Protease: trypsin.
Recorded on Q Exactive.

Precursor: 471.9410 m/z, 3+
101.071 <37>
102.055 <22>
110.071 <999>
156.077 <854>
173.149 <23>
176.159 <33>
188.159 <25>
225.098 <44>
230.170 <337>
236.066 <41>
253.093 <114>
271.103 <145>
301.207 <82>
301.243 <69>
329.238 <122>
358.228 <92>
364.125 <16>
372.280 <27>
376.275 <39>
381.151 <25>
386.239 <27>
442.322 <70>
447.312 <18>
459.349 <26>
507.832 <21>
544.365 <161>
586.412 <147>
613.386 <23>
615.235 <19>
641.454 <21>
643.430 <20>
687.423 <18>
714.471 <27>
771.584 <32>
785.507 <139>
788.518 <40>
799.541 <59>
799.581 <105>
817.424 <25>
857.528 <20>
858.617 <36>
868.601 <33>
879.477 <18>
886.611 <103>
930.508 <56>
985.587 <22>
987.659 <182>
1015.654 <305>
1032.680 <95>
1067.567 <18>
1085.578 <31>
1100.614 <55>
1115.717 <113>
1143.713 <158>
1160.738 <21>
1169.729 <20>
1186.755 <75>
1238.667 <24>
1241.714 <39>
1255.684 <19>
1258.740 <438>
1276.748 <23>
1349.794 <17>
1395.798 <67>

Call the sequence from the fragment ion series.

The precursor appears at m/z 471.9410 with charge 3+; its neutral mass is 1412.801 Da.

From the C-terminus, the y series, with water plus one proton (19.018) as its origin:
y1 156.077: +137.059 = H
y2 271.103: +115.026 = D
y? 615.235: +344.132 = an open gap
y? 1085.578: +470.343 = possibly K(+229.16) + L/I (order not shown)
From: last y ion; to: whole peptide (MH+); difference: 328.23 = V with the terminal +229.16

From the N-terminus, the b series, with one proton (1.007) as its origin:
b1 329.238: +328.231 = V with the terminal +229.16
b2 442.322: +113.084 = L/I
b3 799.581: +357.259 = K(+229.16)
b4 886.611: +87.030 = S
b5 1015.654: +129.043 = E
b6 1143.713: +128.059 = Q
b7 1258.740: +115.027 = D
Beyond the last b ion, up to the whole peptide (MH+, less water): 137.06 = H

For the matched peptide, (+229.16)-VLK(+229.16)SEQDH, the calculated mass is 1412.803 Da. The mass differences alone cannot distinguish L from I.

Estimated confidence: 99%
What each peak is: 101.07 -> imm. Q; 102.06 -> imm. E; 110.07 -> imm. H; 156.08 -> y1; 230.17 -> tag ion; 253.09 -> y2-H2O; 271.10 -> y2; 301.24 -> a1; 329.24 -> b1; 381.15 -> y3-H2O; 442.32 -> b2; 615.24 -> y5; 687.42 -> int LK(+229.16)SE; 771.58 -> a3; 799.58 -> b3; 858.62 -> a4; 868.60 -> b4-H2O; 886.61 -> b4; 987.66 -> a5; 1015.65 -> b5; 1067.57 -> y7-H2O; 1085.58 -> y7; 1115.72 -> a6; 1143.71 -> b6; 1241.71 -> b7-NH3; 1258.74 -> b7